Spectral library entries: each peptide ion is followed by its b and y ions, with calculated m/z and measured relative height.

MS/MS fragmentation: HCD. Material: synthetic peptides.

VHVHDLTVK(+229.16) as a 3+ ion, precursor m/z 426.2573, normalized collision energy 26
237.135 / 24 [b2+]
238.176 / 7 [y2++]
294.648 / 45 [b5++]
336.203 / 7 [b3+]
351.190 / 27 [b6++]
376.276 / 100 [y1+]
401.714 / 17 [b7++]
475.344 / 75 [y2+]
520.819 / 10 [y7++]
576.392 / 47 [y3+]
588.289 / 37 [b5+]
689.476 / 6 [y4+]
701.373 / 8 [b6+]
802.421 / 5 [b7+]
804.503 / 6 [y5+]

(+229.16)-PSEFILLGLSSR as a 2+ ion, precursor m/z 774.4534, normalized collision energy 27
175.119 / 89 [y1+]
349.183 / 30 [y3+]
519.289 / 85 [y5+]
543.298 / 100 [b3+]
632.373 / 31 [y6+]
690.366 / 41 [b4+]
745.457 / 53 [y7+]
803.450 / 69 [b5+]
858.541 / 34 [y8+]
916.534 / 63 [b6+]
1005.609 / 70 [y9+]
1029.618 / 87 [b7+]
1086.640 / 41 [b8+]
1199.724 / 34 [b9+]
1221.684 / 27 [y11+]

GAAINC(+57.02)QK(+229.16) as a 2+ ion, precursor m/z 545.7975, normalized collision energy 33
129.066 / 8 [b2+]
200.103 / 64 [b3+]
313.187 / 11 [b4+]
376.276 / 53 [y1+]
389.708 / 18 [y4++]
446.250 / 11 [y5++]
504.334 / 49 [y2+]
664.365 / 60 [y3+]
778.408 / 100 [y4+]
891.492 / 10 [y5+]

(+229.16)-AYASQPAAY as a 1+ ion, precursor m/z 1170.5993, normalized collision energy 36
182.081 / 5 [y1+]
253.118 / 5 [y2+]
301.207 / 76 [b1+]
324.155 / 1 [y3+]
421.208 / 10 [y4+]
464.271 / 100 [b2+]
535.308 / 99 [b3+]
622.340 / 95 [b4+]
750.398 / 70 [b5+]
847.451 / 6 [b6+]
918.488 / 12 [b7+]
989.525 / 3 [b8+]

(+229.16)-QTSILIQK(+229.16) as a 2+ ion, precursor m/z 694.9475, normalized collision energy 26
358.229 / 100 [b1+]
376.276 / 67 [y1+]
459.276 / 39 [b2+]
504.334 / 87 [y2+]
546.308 / 42 [b3+]
617.418 / 75 [y3+]
659.393 / 76 [b4+]
730.502 / 81 [y4+]
772.477 / 84 [b5+]
843.586 / 28 [y5+]
885.561 / 68 [b6+]
930.619 / 40 [y6+]
1013.619 / 35 [b7+]
1031.666 / 87 [y7+]